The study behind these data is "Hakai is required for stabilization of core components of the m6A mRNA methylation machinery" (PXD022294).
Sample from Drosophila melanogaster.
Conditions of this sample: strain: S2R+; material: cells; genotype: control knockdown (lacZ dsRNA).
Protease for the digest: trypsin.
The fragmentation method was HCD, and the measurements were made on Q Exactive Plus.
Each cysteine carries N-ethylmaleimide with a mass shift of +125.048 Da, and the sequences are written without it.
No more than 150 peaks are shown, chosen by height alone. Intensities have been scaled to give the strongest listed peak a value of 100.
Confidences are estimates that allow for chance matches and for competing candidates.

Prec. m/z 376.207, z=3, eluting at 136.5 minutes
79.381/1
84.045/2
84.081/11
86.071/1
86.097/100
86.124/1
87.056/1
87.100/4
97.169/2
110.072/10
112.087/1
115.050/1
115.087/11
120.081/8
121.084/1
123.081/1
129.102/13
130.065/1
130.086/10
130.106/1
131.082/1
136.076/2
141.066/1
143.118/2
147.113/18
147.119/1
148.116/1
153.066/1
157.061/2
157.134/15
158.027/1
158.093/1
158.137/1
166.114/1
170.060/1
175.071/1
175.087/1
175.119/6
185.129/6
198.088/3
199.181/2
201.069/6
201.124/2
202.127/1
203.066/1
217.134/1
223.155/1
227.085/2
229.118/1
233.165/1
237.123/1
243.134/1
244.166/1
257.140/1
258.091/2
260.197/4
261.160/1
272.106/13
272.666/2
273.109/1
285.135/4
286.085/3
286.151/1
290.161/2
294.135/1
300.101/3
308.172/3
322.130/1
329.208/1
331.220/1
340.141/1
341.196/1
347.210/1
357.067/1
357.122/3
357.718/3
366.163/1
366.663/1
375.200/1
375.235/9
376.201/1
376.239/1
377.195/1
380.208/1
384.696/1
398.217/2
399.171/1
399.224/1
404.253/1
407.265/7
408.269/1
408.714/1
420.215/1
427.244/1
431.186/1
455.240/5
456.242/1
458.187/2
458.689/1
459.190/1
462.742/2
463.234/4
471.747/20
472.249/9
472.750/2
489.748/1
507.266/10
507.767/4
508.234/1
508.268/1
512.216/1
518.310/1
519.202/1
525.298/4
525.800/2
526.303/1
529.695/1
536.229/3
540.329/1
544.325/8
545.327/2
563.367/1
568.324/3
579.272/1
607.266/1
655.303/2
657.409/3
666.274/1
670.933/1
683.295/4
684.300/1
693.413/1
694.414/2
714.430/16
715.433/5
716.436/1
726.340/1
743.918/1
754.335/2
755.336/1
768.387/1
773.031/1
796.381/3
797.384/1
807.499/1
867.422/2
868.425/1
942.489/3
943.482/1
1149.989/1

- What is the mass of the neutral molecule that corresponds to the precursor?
  1125.599 Da [(m/z − 1.00728) × 3].

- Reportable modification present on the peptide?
  Nope.

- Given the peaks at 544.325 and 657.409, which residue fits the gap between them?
  It works out to 113.084, which fits leucine or isoleucine (L/I) (residue mass 113.084).

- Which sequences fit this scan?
  - LACGLHFIK (prob. 0.99)

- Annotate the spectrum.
  Imm-L/I (86.097), y7^2+ (471.747), y1 (147.113), y6 (714.430), a2 (157.134), y1-H2O (129.102), int(AC-CO) (272.106), Imm-K-NH3 (84.081), y1-NH3 (130.086), y8^2+ (507.266), Imm-H (110.072), y7^2+ iso1 (472.249), y4 (544.325), Imm-F (120.081), y3 (407.265), b2 (185.129), y6 iso1 (715.433), int(GLHF) (455.240), int(HF) (285.135), Imm-L/I iso1 (87.100), y2 (260.197), y7-NH3^2+ (463.234), y8^2+ iso1 (507.767), int(CG) (286.085), int(AC) (300.101), y7 (942.489), int(GLH) (308.172), int(ACG) (357.122), int(CGLH) (536.229), y6^2+ (357.718), y5 (657.409), b7 (867.422), int(LHF) (398.217), y4 iso1 (545.327), y7^2+ iso2 (472.750), y4^2+ (272.666), int(CG-CO) (258.091), int(FI-CO) (233.165), y6 iso2 (716.436), y8^2+ iso2 (508.268), int(CGL) (399.171), y3 iso1 (408.269), int(HF-CO) (257.140), y1 iso1 (148.116), a2 iso1 (158.137), b7 iso1 (868.425), y1-H2O iso1 (130.106), y5^2+ (329.208), Imm-F iso1 (121.084), int(GLHF) iso1 (456.242), int(AC-CO) iso1 (273.109), int(FI) (261.160), int(LHF) iso1 (399.224)

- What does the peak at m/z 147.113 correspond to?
  m/z 147.113, ion y1, the last residue (K), charge 1+.